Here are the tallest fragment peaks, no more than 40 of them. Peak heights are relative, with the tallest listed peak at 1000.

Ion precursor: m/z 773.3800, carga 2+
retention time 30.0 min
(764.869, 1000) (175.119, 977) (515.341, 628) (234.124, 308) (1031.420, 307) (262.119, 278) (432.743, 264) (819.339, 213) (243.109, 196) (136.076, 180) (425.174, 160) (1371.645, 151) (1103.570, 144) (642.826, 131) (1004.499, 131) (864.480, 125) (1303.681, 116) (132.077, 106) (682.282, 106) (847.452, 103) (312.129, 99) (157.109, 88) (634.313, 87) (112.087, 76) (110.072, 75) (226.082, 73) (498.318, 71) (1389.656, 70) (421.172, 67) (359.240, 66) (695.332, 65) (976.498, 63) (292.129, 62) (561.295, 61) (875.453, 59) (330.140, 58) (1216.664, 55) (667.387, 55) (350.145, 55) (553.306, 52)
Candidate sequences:
- NFYQEHPDLARR, probability 0.99
Mods: none
Precursor error: -1.9 ppm
Intensity explained: 81%
Bond coverage: 6 of 11
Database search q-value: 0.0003
Precursor neutral mass: 1544.745 Da
Residues whose order the peaks leave open: N1-F2, Q4-E5, P7-D8, L9-R11
Fragment annotation: 110.072 (H immonium), 112.087 (R-NH3 immonium), 136.076 (Y immonium), 157.109 (y(1)-H2O), 175.119 (y(1)), 234.124 (a(2)), 262.119 (b(2)), 292.129 (internal-YQ), 350.145 (internal-HPD), 421.172 (internal-YQE), 432.743 (y(7)++), 498.318 (y(4)-NH3), 515.341 (y(4)), 553.306 (internal-PDLAR), 561.295 (y(9)++), 634.313 (y(10)-NH3++), 642.826 (y(10)++), 682.282 (b(5)), 764.869 (precursor-NH3++), 819.339 (b(6)), 847.452 (y(7)-NH3), 864.480 (y(7)), 976.498 (y(8)-NH3), 1031.420 (b(8)), 1103.570 (y(9)-H2O), 1371.645 (b(11))
Likely co-fragmented peptide: NQSLVEENEKLSR, 2+, precursor 773.40. Ions: 243.109 (b(2)), 330.140 (b(3)), 875.453 (y(7)), 1004.499 (y(8)), 1303.681 (y(11))

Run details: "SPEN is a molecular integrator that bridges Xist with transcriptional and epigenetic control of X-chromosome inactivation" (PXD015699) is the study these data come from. Organism: Mus musculus. Recorded for this sample: material: nuclear extract; extract: GFP-trap immunoprecipitate. Protein cleavage by trypsin. The spectra come from Q Exactive HF-X, and fragmentation was by HCD.